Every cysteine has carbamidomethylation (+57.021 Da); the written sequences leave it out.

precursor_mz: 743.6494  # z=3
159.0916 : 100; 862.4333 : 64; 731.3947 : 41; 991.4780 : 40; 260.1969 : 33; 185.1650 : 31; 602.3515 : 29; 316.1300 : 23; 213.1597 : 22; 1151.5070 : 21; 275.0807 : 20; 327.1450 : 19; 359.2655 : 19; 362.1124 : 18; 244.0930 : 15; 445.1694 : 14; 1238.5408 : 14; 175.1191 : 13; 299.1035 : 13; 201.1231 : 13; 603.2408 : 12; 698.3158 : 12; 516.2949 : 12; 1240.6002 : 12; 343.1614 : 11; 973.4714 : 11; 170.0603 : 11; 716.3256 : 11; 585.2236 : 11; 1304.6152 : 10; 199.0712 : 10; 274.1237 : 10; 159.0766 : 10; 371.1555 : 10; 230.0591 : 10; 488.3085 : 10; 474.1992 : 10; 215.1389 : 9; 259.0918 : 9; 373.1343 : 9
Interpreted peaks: 260.1969 [y2 +LK], 359.2655 [y3 +V], 488.3085 [y4 +E], 602.3515 [y5 +N], 731.3947 [y6 +E], 862.4333 [y7 +M], 991.4780 [y8 +E], 1151.5070 [y9 +C], 1238.5408 [y10 +S], 159.0766 [b2 +GT], 474.1992 [b4 +WE], 603.2408 [b5 +E], 716.3256 [b6 +L], 973.4714 [y8-H2O], 327.1450 [b3-H2O], 698.3158 [b6-H2O], 185.1650 [internal-VL-CO], 213.1597 [internal-VL], 244.0930 [internal-EN], 259.0918 [internal-EE], 274.1237 [internal-LC], 275.0807 [internal-CN], 316.1300 [internal-WE], 343.1614 [internal-NEV], 362.1124 [internal-CNS], 373.1343 [internal-ENE], 445.1694 [internal-WEE], 159.0916 [immonium W]
Proposed peptides: {"GTWEELCNSCEMENEVLK isolated at M+1": 0.90}
PTMs: only the fixed ones
Calculated mass: 2226.9232 Da
Share of listed intensity explained: 83%
Protein match: Fatty acid CoA ligase Acsl3 (ACSL3, O95573)
Residues: 643-660

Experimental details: Biological source: Homo sapiens. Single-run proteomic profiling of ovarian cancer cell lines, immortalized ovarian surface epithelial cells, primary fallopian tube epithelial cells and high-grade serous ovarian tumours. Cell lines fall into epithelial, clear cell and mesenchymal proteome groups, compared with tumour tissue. The sample: material: cell line; strain: OVCAR5. Enzyme: trypsin. Precursor fragmentation: HCD.